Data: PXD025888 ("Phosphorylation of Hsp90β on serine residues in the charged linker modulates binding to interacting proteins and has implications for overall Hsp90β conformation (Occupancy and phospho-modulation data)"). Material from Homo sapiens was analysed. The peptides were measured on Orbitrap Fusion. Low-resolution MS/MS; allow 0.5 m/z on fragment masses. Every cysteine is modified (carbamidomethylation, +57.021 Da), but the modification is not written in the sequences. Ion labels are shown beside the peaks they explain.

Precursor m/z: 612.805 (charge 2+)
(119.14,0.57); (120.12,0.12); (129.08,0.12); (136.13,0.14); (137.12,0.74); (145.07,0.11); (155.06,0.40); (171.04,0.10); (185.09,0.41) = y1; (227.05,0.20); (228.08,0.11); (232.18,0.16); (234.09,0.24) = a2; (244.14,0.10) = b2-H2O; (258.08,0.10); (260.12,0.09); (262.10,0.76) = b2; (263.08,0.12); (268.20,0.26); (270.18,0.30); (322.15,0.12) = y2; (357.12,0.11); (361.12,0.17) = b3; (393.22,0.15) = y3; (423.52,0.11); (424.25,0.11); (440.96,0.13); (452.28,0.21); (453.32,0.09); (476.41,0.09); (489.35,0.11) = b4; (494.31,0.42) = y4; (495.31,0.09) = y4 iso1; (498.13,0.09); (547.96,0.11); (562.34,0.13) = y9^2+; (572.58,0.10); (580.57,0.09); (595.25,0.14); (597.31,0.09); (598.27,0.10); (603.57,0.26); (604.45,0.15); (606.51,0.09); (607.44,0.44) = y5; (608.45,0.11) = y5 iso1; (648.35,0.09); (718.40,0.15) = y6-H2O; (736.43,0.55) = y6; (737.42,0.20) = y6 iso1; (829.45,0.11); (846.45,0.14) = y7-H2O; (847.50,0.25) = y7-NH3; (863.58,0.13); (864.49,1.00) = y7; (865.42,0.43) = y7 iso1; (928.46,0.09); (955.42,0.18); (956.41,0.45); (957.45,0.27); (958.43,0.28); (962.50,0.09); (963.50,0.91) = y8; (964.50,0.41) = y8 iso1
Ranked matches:
- TCVQEITAHR[+10.0083] | 99%
Modifications: a heavy SILAC label on R10
Share of listed intensity explained: 50%
Bonds covered: 9 of 9
Measured neutral mass: 1223.595 Da
Residues the ladder does not order: none